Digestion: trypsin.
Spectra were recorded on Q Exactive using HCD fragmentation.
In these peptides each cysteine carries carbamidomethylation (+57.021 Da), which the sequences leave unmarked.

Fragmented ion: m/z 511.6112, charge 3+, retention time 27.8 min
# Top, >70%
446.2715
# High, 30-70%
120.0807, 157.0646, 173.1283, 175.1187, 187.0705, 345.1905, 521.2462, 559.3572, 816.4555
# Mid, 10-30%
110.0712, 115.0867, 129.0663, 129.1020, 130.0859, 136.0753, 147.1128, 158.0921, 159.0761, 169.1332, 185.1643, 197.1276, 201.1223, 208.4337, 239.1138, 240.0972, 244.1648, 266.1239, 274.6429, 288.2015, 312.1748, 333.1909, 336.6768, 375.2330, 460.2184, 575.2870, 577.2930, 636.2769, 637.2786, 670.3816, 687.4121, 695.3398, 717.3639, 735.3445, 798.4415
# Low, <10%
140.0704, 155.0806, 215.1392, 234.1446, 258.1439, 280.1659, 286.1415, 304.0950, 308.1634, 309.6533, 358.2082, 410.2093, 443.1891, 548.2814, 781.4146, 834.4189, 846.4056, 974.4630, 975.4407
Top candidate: GPTHQPVEQLASLR, probability 0.99
Mods: none; Molecular formula: C66H109N21O21; Precursor error: +0.7 ppm; Bond coverage: 10 of 13; Precursor neutral mass: 1531.812 Da
Explained peaks:
H immonium	110.0712
b2	155.0806
y1-17	158.0921
y1	175.1187
y2	288.2015
b6^2	309.6533
y3-17	358.2082
y3	375.2330
y4	446.2715
b5	521.2462
y5	559.3572
y6-17	670.3816
y6	687.4121
b7	717.3639
y7-18	798.4415
y7	816.4555
b8	846.4056
b9	974.4630